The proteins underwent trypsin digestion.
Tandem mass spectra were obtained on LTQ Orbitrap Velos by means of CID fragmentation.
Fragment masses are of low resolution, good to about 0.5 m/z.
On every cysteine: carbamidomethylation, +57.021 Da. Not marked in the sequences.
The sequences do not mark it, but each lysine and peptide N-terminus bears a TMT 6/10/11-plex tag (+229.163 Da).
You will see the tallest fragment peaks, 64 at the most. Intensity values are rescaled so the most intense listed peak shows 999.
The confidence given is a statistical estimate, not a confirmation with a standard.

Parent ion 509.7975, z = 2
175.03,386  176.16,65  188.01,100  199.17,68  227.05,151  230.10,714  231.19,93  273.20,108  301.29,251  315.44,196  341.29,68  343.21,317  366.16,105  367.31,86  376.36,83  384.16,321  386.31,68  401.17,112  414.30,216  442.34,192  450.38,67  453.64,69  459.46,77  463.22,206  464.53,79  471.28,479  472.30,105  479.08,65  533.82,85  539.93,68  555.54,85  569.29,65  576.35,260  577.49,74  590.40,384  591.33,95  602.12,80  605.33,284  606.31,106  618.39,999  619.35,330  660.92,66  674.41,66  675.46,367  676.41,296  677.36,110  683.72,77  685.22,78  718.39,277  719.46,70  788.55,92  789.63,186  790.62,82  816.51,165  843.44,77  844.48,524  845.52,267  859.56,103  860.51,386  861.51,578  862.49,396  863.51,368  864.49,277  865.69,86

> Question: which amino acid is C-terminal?
Residue: arginine (R).

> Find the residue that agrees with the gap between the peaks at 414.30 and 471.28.
The interval measures 56.98 and matches glycine (G), residue mass 57.02.

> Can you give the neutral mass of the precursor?
A neutral mass of 1017.580 Da follows from (m/z − 1.00728) × 2.

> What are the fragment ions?
ion	m/z
y(1)	175.03
a(1)	273.20
b(1)	301.29
y(3)-NH3	384.16
a(2)	386.31
y(3)	401.17
b(2)	414.30
b(3)	471.28
b(3) M+1	472.30
y(5)	605.33
y(5) M+1	606.31
b(4)	618.39
b(4) M+1	619.35
y(6)	718.39
y(6) M+1	719.46
a(6)	816.51
b(6)	844.48
b(6) M+1	845.52

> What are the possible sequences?
ALGFPER (good, 95%)

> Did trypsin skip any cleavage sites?
No.

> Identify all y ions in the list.
y1, y3, y5 and y6.